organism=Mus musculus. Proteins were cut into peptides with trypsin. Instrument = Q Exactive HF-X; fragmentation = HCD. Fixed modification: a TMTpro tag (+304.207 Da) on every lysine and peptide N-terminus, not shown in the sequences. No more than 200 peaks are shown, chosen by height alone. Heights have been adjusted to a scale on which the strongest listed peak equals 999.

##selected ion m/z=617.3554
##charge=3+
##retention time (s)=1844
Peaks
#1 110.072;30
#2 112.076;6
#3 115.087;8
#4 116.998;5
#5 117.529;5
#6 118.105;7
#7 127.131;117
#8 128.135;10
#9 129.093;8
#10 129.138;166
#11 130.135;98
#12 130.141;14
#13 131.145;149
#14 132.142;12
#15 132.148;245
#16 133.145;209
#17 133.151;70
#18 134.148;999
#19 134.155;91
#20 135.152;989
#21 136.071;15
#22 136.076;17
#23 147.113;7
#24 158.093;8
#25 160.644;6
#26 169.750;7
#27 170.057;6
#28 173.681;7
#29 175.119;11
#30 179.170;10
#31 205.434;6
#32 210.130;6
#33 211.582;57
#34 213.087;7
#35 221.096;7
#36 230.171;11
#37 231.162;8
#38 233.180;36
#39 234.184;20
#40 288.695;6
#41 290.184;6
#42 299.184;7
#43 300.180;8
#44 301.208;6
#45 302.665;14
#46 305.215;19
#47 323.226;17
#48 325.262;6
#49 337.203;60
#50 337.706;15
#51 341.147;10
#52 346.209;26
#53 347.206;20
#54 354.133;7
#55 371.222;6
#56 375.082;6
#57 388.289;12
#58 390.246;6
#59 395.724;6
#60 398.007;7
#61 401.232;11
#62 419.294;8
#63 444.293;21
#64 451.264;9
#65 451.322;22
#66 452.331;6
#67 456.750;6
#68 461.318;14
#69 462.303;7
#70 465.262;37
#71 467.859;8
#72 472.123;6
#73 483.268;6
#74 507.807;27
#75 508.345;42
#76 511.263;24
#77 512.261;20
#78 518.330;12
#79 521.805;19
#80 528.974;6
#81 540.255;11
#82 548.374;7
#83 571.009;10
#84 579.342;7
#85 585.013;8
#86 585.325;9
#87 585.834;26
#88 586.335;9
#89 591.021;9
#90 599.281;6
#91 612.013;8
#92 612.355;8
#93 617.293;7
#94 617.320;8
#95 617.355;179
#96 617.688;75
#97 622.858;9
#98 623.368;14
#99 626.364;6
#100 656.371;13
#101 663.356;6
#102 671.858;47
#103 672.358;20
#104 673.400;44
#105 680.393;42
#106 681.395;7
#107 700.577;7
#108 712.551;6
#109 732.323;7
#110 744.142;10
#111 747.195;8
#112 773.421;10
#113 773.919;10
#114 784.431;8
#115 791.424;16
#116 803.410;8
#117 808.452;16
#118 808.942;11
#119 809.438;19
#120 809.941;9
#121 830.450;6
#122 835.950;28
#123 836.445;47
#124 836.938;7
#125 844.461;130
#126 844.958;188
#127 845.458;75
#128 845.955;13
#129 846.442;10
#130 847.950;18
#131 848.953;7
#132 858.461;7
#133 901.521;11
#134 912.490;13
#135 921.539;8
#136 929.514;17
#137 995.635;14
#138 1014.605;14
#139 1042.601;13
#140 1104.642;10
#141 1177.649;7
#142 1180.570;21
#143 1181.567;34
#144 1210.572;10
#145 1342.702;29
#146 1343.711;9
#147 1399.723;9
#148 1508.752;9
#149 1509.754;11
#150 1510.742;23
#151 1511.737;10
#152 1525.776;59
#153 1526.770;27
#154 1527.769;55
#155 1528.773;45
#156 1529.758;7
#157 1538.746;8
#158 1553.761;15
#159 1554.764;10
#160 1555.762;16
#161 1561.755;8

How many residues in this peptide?
Residues: 11.

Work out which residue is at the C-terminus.
K (lysine).

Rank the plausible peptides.
#1 RPDQQLQGDGK, firm, 99%

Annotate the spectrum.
{"451.32": "y1", "508.35": "y2", "623.37": "y3", "680.39": "y4", "808.45": "y5", "921.54": "y6", "1177.65": "y8", "461.32": "b1", "231.16": "b1++", "673.40": "b3", "337.20": "b3++", "401.23": "b4++", "929.51": "b5", "465.26": "b5++", "1042.60": "b6", "521.81": "b6++", "585.83": "b7++", "1342.70": "b9", "671.86": "b9++", "1399.72": "b10", "791.42": "y5-NH3", "395.72": "y5-H2O++", "656.37": "b3-NH3", "784.43": "b4-NH3", "912.49": "b5-NH3", "456.75": "b5-NH3++", "901.52": "a5", "1014.61": "a6", "617.36": "precursor+++", "341.15": "int(PDQ)", "305.22": "tag ion", "127.13": "reporter ion", "128.14": "reporter ion", "129.14": "reporter ion", "130.14": "reporter ion", "130.14": "reporter ion", "131.15": "reporter ion", "132.14": "reporter ion", "132.15": "reporter ion", "133.15": "reporter ion", "133.15": "reporter ion", "134.15": "reporter ion", "134.16": "reporter ion", "135.15": "reporter ion", "337.71": "b3++ iso1", "586.34": "b7++ iso1", "617.69": "precursor+++ iso1", "672.36": "b9++ iso1", "681.40": "y4 iso1", "1343.71": "b9 iso1"}

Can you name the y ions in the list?
y1, y2, y3, y4, y5, y6 and y8.

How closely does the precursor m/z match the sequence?
theoretical_mz=617.3507; error=+7.6 ppm.